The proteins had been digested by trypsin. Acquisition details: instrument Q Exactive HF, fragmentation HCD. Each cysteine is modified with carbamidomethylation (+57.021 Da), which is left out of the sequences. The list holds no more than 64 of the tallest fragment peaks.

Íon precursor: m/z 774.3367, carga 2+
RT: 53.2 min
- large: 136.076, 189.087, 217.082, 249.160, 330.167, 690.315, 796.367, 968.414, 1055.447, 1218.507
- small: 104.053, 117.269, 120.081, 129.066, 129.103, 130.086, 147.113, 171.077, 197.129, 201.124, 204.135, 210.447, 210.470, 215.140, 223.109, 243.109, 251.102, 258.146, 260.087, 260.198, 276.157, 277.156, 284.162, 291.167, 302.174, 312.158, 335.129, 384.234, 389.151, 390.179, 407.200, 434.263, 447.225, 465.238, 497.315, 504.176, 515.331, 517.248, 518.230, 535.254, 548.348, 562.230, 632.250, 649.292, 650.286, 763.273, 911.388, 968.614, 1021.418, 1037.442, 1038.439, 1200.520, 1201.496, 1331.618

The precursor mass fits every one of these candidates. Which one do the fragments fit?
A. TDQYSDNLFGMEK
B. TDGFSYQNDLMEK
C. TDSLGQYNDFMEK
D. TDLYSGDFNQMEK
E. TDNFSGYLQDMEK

D fits best. Matches among the b and y ions: 5 for A, 5 for B, 5 for C, 12 for D and 6 for E.

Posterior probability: 99%
Ions assigned: y9 at 1055.45, b2 at 217.08, b3 at 330.17, immonium Y at 136.08, y10 at 1218.51, y8 at 968.41, y6 at 796.37, internal-LY-CO at 249.16, a2 at 189.09, y5 at 649.29, y1-H2O at 129.10, y1 at 147.11, y4 at 535.25, y3 at 407.20, y1-NH3 at 130.09, y7 at 911.39, y4-NH3 at 518.23, y2-H2O at 258.15, immonium F at 120.08, internal-YS at 251.10, internal-LY at 277.16, y4-H2O at 517.25, internal-YS-CO at 223.11, a3 at 302.17, b3-H2O at 312.16, internal-SGD at 260.09, internal-NQ at 243.11, y2 at 276.16, y6-NH3++ at 390.18, y10-NH3 at 1201.50, y9-H2O at 1037.44, internal-QME at 389.15, immonium M at 104.05